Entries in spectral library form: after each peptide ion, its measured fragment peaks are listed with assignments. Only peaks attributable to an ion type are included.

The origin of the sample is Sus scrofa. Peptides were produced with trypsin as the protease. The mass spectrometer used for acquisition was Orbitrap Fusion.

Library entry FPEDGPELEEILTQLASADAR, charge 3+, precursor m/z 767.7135
• 158.093 | 12 (y_1-NH3)
• 175.121 | 27 (y_1)
• 230.117 | 12 (internal-TQ)
• 242.154 | 11 (internal-QL)
• 246.159 | 60 (y_2)
• 519.261 | 37 (y_5)
• 590.299 | 100 (y_6)
• 703.376 | 49 (y_7)
• 772.334 | 17 (b_7)
• 814.405 | 25 (y_8-NH3)
• 831.443 | 32 (y_8)
• 885.420 | 15 (b_8)
• 932.493 | 78 (y_9)
• 1014.455 | 21 (b_9)
• 1045.584 | 21 (y_10)
• 1143.497 | 92 (b_10)
• 1256.583 | 49 (b_11)
How sure: 98%

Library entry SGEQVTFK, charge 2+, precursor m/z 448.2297
• 101.071 | 10 (immonium Q)
• 102.055 | 33 (immonium E)
• 117.066 | 35 (a_2)
• 120.080 | 19 (immonium F)
• 129.102 | 100 (y_1-H2O)
• 130.086 | 27 (y_1-NH3)
• 145.060 | 54 (b_2)
• 147.113 | 54 (y_1)
• 256.092 | 9 (b_3-H2O)
• 274.104 | 19 (b_3)
• 294.182 | 45 (y_2)
• 395.229 | 59 (y_3)
• 402.163 | 11 (b_4)
• 494.298 | 57 (y_4)
• 604.346 | 16 (y_5-H2O)
• 605.332 | 33 (y_5-NH3)
• 622.357 | 50 (y_5)
• 733.389 | 11 (y_6-H2O)
• 751.400 | 31 (y_6)
• 808.418 | 22 (y_7)
How sure: 99%